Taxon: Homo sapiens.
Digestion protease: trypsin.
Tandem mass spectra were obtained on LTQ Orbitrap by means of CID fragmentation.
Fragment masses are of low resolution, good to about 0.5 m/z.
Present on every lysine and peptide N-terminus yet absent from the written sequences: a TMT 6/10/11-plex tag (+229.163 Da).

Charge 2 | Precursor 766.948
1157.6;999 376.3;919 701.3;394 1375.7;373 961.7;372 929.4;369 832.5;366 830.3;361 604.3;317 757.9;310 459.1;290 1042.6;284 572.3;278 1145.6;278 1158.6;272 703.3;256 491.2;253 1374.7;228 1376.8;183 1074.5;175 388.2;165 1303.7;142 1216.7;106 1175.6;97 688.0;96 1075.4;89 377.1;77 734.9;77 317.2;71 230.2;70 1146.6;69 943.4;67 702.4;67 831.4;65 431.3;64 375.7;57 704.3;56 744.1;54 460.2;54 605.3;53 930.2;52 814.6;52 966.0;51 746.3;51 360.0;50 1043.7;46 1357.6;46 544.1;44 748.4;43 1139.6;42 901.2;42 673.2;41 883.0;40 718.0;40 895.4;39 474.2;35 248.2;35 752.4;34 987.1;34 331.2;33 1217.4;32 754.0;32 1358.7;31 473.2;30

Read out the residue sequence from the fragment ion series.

Precursor m/z = 766.948, charge = 2+, neutral mass = 1531.881 Da.

For the y series, read from the C-terminus and start from water plus a proton (19.018):
y1 376.3: +357.3 = K(+229.16)
y2 491.2: +114.9 = D
y3 604.3: +113.1 = L/I
y4 703.3: +99.0 = V
y5 832.5: +129.2 = E
y7 1074.5: +242.0 = possibly E + L/I, or N + Q (order not shown)
y8 1145.6: +71.1 = A
y9 1216.7: +71.1 = A
What remains between the final y ion and the whole peptide (MH+)? 316.2 = S with the terminal +229.16

For the b series, read from the N-terminus and start from a proton (1.007):
b1 317.2: +316.2 = S with the terminal +229.16
b2 388.2: +71.0 = A
b3 459.1: +70.9 = A
b4 572.3: +113.2 = L/I
b5 701.3: +129.0 = E
b6 830.3: +129.0 = E
b7 929.4: +99.1 = V
b8 1042.6: +113.2 = L/I
b9 1157.6: +115.0 = D
From the last b ion to the whole peptide (MH+, less water): 357.3 = K(+229.16)

Match = SAALEEVLDK, mass (calc.) = 1531.886 Da. Telling L from I takes more than these masses.

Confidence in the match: high, 99%
Fragment annotation:
b1 317.2
y1 376.3
y1 isotope 377.1
b2 388.2
a3 431.3
b3 459.1
b3 isotope 460.2
y2-H2O 473.2
y2-NH3 474.2
y2 491.2
b4 572.3
y3 604.3
y3 isotope 605.3
b5 701.3
b5 isotope 702.4
y4 703.3
y4 isotope 704.3
parent-H2O++ 757.9
b6 830.3
b6 isotope 831.4
y5 832.5
b7 929.4
y6-H2O 943.4
b8 1042.6
b8 isotope 1043.7
y7 1074.5
y7 isotope 1075.4
b9-H2O 1139.6
y8 1145.6
y8 isotope 1146.6
b9 1157.6
b9 isotope 1158.6
y9 1216.7